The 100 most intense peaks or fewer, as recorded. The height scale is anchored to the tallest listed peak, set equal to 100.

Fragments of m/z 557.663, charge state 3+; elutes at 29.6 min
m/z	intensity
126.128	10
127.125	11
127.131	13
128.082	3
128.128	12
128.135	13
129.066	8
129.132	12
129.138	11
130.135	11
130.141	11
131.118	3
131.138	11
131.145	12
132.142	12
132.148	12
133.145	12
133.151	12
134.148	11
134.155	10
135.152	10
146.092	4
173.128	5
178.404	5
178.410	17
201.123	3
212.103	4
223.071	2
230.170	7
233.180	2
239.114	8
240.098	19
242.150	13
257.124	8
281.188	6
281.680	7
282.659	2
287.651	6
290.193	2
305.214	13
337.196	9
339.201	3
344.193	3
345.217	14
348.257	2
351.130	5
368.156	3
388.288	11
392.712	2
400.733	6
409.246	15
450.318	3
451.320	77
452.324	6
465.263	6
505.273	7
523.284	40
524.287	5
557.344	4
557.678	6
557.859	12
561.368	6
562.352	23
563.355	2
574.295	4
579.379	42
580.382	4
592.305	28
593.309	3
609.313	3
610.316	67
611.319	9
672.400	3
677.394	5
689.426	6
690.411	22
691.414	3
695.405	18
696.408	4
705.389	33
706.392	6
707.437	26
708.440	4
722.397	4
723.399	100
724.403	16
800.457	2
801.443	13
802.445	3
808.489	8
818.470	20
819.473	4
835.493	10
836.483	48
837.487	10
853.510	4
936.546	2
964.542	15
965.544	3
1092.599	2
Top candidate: [+304.2071]-W[+31.9898]SLLQQQK[+304.2071]
Match confidence: high, 90%
Mods: a TMTpro tag on the N-terminus, dioxidation on W1 and a TMTpro tag on K8
Calculated monoisotopic mass: 1669.9649 Da
Bonds covered: 7 of 7
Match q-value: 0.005
Species: Homo sapiens
Observed mass: 1669.967 Da
Fragment annotation: 451.32 is y1, 579.38 is y2, 290.19 is y2++, 707.44 is y3, 835.49 is y4, 523.28 is b1, 610.32 is b2, 723.40 is b3, 836.48 is b4, 964.54 is b5, 1092.60 is b6, 561.37 is y2-H2O, 562.35 is y2-NH3, 281.68 is y2-NH3++, 689.43 is y3-H2O, 690.41 is y3-NH3, 592.31 is b2-H2O, 705.39 is b3-H2O, 818.47 is b4-H2O, 695.41 is a3, 808.49 is a4, 936.55 is a5, 173.13 is internal SL-CO, 201.12 is internal SL, 242.15 is internal LQ, 257.12 is internal QQ, 305.21 is cleaved tag, 126.13 is reporter ion, 127.13 is reporter ion, 127.13 is reporter ion, 128.13 is reporter ion, 128.14 is reporter ion, 129.13 is reporter ion, 129.14 is reporter ion, 130.14 is reporter ion, 130.14 is reporter ion, 131.14 is reporter ion, 131.15 is reporter ion, 132.14 is reporter ion, 132.15 is reporter ion, 133.15 is reporter ion, 133.15 is reporter ion, 134.15 is reporter ion, 134.16 is reporter ion, 135.15 is reporter ion, 452.32 is y1 isotope, 524.29 is b1 isotope, 563.36 is y2-NH3 isotope, 580.38 is y2 isotope, 593.31 is b2-H2O isotope, 611.32 is b2 isotope, 691.41 is y3-NH3 isotope, 696.41 is a3 isotope, 706.39 is b3-H2O isotope, 708.44 is y3 isotope, 724.40 is b3 isotope, 819.47 is b4-H2O isotope, 837.49 is b4 isotope, 965.54 is b5 isotope

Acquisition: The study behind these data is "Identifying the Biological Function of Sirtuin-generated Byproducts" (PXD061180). Sample from Homo sapiens. Sample details: strain: HCT116; material: cell lysate; extract: soluble fraction after 48-58 °C heat gradient; multiplexed treatments: water control, O-acetyl-ADP-ribose, ADP-ribose, nicotinamide, NAD, AMP (1 mM each). Cleaved with trypsin. Peptides were fragmented with HCD and the spectra were recorded on Orbitrap Fusion Lumos.